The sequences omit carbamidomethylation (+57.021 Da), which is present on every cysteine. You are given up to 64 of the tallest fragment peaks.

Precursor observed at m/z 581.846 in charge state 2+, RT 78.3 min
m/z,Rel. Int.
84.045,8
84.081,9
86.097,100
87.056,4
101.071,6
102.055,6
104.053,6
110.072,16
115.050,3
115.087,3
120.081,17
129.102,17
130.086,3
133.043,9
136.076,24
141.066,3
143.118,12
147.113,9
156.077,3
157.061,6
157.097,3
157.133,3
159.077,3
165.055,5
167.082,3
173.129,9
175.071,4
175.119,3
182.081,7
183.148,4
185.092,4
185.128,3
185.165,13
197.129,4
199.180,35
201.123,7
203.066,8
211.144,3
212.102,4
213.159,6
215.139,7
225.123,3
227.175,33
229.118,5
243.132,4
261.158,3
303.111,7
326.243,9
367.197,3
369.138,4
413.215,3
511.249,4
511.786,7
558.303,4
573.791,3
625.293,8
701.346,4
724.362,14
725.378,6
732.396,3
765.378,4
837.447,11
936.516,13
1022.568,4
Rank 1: LLVIVNGSYGK
Assignment confidence: 99%
Modifications: none | Calculated mass: 1161.6758 Da | Intensity explained: 56% | Bond coverage: 7 of 10 | Protein: Alanine--glyoxylate aminotransferase (NEMVEDRAFT_v1g170730, A7SHM7) | Residues: 131-141 | Residues the ladder does not order: G7-S8, Y9-G10
Labelled peaks: 84.081: K-17 immonium; 86.097: L/I immonium; 87.056: N immonium; 129.102: y1-18; 130.086: y1-17; 136.076: Y immonium; 147.113: y1; 185.165: int(LV-28); 199.180: a2; 213.159: int(LV); 227.175: b2; 326.243: b3; 367.197: y3; 511.249: y5; 625.293: y6; 724.362: y7; 837.447: y8; 936.516: y9

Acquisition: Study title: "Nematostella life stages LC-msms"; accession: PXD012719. Source organism: Nematostella vectensis. Digestion: trypsin. Instrument = Q Exactive; fragmentation = HCD.